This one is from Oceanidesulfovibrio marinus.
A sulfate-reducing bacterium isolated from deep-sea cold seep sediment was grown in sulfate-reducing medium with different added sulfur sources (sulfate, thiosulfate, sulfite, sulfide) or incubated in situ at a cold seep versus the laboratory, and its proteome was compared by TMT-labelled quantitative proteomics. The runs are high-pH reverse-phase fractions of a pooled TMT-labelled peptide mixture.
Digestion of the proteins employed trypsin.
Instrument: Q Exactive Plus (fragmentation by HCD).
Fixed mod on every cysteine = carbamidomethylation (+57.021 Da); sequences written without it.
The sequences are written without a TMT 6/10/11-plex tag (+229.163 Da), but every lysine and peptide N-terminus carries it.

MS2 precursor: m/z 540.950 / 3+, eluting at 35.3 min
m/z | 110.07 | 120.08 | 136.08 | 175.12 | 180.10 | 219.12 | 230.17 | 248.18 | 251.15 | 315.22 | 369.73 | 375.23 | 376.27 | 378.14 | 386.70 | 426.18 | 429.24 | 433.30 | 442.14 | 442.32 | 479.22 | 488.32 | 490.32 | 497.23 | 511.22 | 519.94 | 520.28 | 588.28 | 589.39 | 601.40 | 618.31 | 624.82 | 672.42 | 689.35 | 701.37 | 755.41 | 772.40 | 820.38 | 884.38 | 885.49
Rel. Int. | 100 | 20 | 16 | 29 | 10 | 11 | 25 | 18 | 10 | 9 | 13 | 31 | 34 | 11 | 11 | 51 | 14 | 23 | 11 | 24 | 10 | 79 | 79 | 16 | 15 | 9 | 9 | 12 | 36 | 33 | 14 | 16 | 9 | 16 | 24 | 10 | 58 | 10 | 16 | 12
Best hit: VCEALPSVDM(+15.99)VR (prob. 0.90)
Modified residues: oxidation on M10
Chemical formula: C65[13C]4H118N17[15N]O22S2
Bonds covered: 3 of 11
Protein: Glutamate-1-semialdehyde 2,1-aminomutase (hemL, A0A6P1ZE28)
Residues whose order the peaks leave open: V1-E3, L5-V11
Ion assignments:
mz,ion
175.12,y1
230.17,tag ion
689.35,b4
618.31,b3
755.41,y7-CH4SO
Probable second peptide in the scan: EGDGIAIM(+15.99)VGGK/3 at m/z 540.97, with y1 376.27, y2 433.30, y3 490.32, b4 588.28, y4 589.39, b5 701.37, b6 772.40, b7 885.49